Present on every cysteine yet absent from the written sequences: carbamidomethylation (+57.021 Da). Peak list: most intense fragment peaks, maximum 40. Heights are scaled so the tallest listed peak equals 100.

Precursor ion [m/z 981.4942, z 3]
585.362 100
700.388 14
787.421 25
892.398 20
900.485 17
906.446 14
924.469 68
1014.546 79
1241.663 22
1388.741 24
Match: TKIETTSYPSMESVFNINLSDPEVIK
Estimated confidence: 0.90
Elemental formula: C130H208N30O45S
Monoisotopic mass: 2941.4631 Da
Explained intensity: 81%
Ions assigned: y5 at 585.362, y6 at 700.388, y7 at 787.421, b8 at 924.469, y9 at 1014.546, y12 at 1388.741

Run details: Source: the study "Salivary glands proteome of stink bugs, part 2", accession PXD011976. The sample derives from Nezara viridula. Sample conditions: material: salivary glands; sex and stage: mature female; extract: soluble protein extract, trypsin digest. Peptides were produced with trypsin as the protease. Spectra from Q Exactive Plus.